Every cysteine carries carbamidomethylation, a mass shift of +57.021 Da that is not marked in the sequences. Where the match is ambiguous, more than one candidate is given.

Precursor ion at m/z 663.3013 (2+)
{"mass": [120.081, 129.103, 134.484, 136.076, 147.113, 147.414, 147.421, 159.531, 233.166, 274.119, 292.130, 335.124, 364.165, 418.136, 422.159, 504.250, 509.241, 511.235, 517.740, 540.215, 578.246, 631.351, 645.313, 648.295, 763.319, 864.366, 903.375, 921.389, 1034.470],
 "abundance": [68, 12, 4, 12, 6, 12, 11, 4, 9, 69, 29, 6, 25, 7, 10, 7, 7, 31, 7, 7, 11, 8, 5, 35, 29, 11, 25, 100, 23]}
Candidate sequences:
* GSFLGTN[Deamidated]HFCGK [high]
PTMs: deamidation on N7
Precursor neutral mass: 1324.588 Da
Order taken from the database: G1-F3, C10-G11
Fragment annotation:
120.081  imm F
129.103  y1-H2O
147.113  y1
274.119  b3-H2O
292.130  b3
364.165  y3
511.235  y4
517.740  y9++
648.295  y5
763.319  y6
864.366  y7
903.375  y8-H2O
921.389  y8
1034.470  y9

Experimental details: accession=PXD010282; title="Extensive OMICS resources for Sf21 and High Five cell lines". Species in the dataset: Spodoptera frugiperda and Trichoplusia ni. Recorded for this sample: strain: High Five; material: cells; extract: tryptic peptides, high pH reversed-phase prefractionated; method: MaxQuant Andromeda peak list, HCD FTMS. Peptides were produced with trypsin as the protease. Fragment m/z values are singly charged equivalents where a charge could be assigned, and as recorded otherwise.